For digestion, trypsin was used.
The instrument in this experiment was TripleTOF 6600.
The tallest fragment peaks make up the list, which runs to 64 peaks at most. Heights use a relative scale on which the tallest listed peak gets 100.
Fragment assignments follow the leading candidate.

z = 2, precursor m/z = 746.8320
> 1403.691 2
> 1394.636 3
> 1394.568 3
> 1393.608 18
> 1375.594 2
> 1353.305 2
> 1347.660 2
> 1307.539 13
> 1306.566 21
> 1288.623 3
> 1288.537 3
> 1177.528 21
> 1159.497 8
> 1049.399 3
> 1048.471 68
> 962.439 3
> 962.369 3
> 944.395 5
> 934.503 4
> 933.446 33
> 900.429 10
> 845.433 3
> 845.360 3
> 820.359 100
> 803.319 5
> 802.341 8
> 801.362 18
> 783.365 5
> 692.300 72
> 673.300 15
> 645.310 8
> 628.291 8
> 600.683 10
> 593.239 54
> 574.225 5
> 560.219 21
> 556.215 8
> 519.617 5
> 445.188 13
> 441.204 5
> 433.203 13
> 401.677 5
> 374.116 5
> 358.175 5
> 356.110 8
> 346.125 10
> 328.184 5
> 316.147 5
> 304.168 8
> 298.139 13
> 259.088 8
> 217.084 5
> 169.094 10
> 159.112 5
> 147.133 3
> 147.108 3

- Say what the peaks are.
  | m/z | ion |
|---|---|
| 433.203 | y3 |
| 593.239 | y4 |
| 692.300 | y5 |
| 820.359 | y6 |
| 933.446 | y7 |
| 1048.471 | y8 |
| 1177.528 | y9 |
| 1306.566 | y10 |
| 316.147 | b3 |
| 445.188 | b4 |
| 560.219 | b5 |
| 673.300 | b6 |
| 801.362 | b7 |
| 900.429 | b8 |
| 802.341 | y6-H2O |
| 401.677 | y6-H2O^2+ |
| 1159.497 | y9-H2O |
| 1288.537 | y10-H2O |
| 1375.594 | y11-H2O |
| 169.094 | b2-H2O |
| 298.139 | b3-H2O |
| 159.112 | a2 |
| 645.310 | a6 |
| 346.125 | int SEE |
| 356.110 | int EED-H2O |
| 374.116 | int EED |

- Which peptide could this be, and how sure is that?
  VSEEDIQVC(cam)EER (prob. 99%)